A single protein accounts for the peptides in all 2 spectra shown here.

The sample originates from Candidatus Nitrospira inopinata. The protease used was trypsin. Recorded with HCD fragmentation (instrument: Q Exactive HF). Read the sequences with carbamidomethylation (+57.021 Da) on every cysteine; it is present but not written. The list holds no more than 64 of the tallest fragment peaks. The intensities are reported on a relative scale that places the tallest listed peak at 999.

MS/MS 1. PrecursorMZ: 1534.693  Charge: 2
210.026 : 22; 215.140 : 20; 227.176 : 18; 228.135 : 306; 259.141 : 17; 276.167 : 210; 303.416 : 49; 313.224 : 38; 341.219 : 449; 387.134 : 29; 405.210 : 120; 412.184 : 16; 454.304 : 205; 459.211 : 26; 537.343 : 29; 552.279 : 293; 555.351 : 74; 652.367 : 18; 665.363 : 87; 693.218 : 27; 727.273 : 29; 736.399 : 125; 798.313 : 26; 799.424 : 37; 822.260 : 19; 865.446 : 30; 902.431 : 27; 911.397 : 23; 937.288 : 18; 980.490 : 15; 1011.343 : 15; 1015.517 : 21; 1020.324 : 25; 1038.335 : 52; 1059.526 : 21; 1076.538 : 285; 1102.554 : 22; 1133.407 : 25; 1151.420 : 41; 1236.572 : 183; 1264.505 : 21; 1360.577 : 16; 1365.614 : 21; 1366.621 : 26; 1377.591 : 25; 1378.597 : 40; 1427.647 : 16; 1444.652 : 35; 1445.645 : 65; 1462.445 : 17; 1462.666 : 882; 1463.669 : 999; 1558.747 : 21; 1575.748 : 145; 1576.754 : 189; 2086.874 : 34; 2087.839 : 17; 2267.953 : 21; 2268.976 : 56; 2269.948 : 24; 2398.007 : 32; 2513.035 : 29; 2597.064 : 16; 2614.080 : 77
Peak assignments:
- 276.167: y2+ +TR
- 405.210: y3+ +E
- 552.279: y4+ +F
- 665.363: y5+ +I
- 736.399: y6+ +A
- 865.446: y7+ +E
- 1076.538: y9+ +PN
- 1236.572: y10+ +C
- 1365.614: y11+ +E
- 1462.666: y12+ +P
- 1575.748: y13+ +L
- 227.176: b2+ +LL
- 259.141: y2-NH3+
- 1444.652: y12-H2O+
- 1445.645: y12-NH3+
- 215.140: int. IT
- 387.134: int. PEC
- 412.184: int. PNEA
- 459.211: int. ITDE
- 727.273: int. PECPNE
- 1366.621: y11+ isotope
- 1463.669: y12+ isotope
- 1576.754: y13+ isotope
Proposed sequence: LLITDECISCGACLPECPNEAIFETR
Chance of being right: 90%
Also possible: none

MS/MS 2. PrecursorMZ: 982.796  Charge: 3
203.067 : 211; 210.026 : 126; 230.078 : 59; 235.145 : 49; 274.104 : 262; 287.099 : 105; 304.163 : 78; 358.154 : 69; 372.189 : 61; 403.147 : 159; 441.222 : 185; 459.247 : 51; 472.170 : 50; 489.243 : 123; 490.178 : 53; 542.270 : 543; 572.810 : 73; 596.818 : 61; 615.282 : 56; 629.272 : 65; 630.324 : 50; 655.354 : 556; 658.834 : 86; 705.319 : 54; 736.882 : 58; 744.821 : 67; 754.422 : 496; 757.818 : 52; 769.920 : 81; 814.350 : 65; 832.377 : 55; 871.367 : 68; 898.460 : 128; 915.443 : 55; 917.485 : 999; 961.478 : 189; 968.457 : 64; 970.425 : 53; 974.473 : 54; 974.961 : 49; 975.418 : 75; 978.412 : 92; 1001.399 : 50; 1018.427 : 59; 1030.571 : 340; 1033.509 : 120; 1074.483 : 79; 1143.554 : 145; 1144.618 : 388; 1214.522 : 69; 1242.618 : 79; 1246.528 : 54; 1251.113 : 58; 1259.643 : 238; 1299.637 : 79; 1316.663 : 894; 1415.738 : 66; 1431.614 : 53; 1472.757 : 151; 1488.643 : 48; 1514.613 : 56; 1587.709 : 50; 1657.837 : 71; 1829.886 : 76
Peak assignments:
- 304.163: y2+ +ER
- 441.222: y3+ +H
- 542.270: y4+ +T
- 655.354: y5+ +I
- 754.422: y6+ +V
- 917.485: y7+ +Y
- 459.247: y7++
- 1030.571: y8+ +I
- 1144.618: y9+ +N
- 572.810: y9++
- 1259.643: y10+ +D
- 630.324: y10++
- 1316.663: y11+ +G
- 658.834: y11++
- 1415.738: y12+ +V
- 1472.757: y13+ +G
- 736.882: y13++
- 1657.837: y15+ +GQ
- 1829.886: y17+ +GD
- 915.443: y17++
- 1033.509: y19++ +HV
- 1143.554: y21++ +GY
- 203.067: b2+ +SD
- 274.104: b3+ +A
- 403.147: b4+ +E
- 490.178: b5+ +S
- 1018.427: b9+
- 1242.618: y10-NH3+
- 1299.637: y11-NH3+
- 472.170: b5-H2O+
- 1001.399: b9-NH3+
- 1514.613: b15-NH3+
- 757.818: b15-NH3++
- 230.078: int. DN
- 287.099: int. GDN
- 358.154: int. GYH
Proposed sequence: SDAESK[+43.0058]GYHVGDGQGVGDNIYVITHER
Chance of being right: 90%
Also possible: none

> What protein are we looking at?
Uncharacterized ferredoxin-like protein HI_0527 (NITINOP_0793, A0A0S4KRC3).

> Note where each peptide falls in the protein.
LLITDECISCGACLPECPNEAIFETR (3-28), SDAESKGYHVGDGQGVGDNIYVITHER (29-55).

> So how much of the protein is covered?
Coverage by residue: 53 of 115 (46%).